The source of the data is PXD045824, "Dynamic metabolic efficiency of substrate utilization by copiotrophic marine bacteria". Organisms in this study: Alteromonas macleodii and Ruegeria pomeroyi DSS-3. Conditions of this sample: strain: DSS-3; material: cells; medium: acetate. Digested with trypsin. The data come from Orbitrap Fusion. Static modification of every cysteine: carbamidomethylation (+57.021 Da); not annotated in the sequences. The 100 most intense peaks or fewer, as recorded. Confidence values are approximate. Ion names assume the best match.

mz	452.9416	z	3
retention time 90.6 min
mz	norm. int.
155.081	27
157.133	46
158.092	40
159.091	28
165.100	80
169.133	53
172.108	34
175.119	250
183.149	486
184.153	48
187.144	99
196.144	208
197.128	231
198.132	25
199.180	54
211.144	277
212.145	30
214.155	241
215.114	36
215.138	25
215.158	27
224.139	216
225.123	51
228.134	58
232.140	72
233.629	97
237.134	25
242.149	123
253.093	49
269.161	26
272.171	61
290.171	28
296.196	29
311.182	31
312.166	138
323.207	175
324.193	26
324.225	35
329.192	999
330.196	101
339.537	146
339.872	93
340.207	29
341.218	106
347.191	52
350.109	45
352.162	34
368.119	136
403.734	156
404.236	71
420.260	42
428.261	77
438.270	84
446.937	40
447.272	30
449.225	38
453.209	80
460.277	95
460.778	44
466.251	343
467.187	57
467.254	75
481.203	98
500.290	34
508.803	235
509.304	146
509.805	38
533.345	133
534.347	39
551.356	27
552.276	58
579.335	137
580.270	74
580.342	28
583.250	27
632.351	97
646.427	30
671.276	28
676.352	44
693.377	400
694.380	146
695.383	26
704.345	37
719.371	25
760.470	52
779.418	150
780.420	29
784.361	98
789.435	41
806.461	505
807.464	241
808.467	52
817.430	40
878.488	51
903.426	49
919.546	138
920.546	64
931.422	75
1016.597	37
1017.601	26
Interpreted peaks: 175.119: y1+ +R | 272.171: y2+ +P | 329.192: y3+ +G | 165.100: y3++ | 466.251: y4+ +H | 233.629: y4++ | 579.335: y5+ +L | 290.171: y5++ | 693.377: y6+ +N | 347.191: y6++ | 806.461: y7+ +I | 403.734: y7++ | 919.546: y8+ +I | 460.277: y8++ | 1016.597: y9+ +P | 508.803: y9++ | 339.537: y9+++ | 242.149: b2+ +QL | 341.218: b3+ +V | 438.270: b4+ +P | 551.356: b5+ +I | 158.092: y1-NH3+ | 311.182: y3-H2O+ | 312.166: y3-NH3+ | 449.225: y4-NH3+ | 676.352: y6-NH3+ | 789.435: y7-NH3+ | 500.290: y9-NH3++ | 224.139: b2-H2O+ | 225.123: b2-NH3+ | 323.207: b3-H2O+ | 324.193: b3-NH3+ | 420.260: b4-H2O+ | 533.345: b5-H2O+ | 646.427: b6-H2O+ | 760.470: b7-H2O+ | 214.155: a2+ | 446.937: p-H2O+++ | 155.081: internal GP | 169.133: internal VP-CO | 183.149: internal PI-CO | 197.128: internal VP | 211.144: internal PI | 228.134: internal IN | 324.225: internal PII | 184.153: internal PI-CO isotope | 198.132: internal VP isotope | 212.145: internal PI isotope | 215.158: a2+ isotope | 330.196: y3+ isotope | 339.872: y9+++ isotope | 340.207: y9+++ 2nd isotope | 404.236: y7++ isotope | 447.272: p-H2O+++ isotope | 460.778: y8++ isotope | 467.254: y4+ isotope | 509.304: y9++ isotope | 509.805: y9++ 2nd isotope | 534.347: b5-H2O+ isotope | 580.342: y5+ isotope | 694.380: y6+ isotope | 695.383: y6+ 2nd isotope | 807.464: y7+ isotope | 808.467: y7+ 2nd isotope | 920.546: y8+ isotope | 1017.601: y9+ isotope
First choice: QLVPIINLHGPR, probability 99%
Modified residues: none | Formula: C62H105N19O15 | Calculated monoisotopic mass: 1355.8038 Da | Backbone bonds with an ion: 10 of 11 | From protein: Sarcosine oxidase subunit beta (SPO2348, Q5LQY4) | Measured neutral mass: 1355.803 Da | Order taken from the database: Q1-L2
Likely co-fragmented peptide: IDDHVFGFVPGR [z=3] - 232.140: y2+ | 428.261: y4+ | 481.203: b4+ | 580.270: b5+ | 632.351: y6+ | 779.418: y7+ | 784.361: b7+ | 878.488: y8+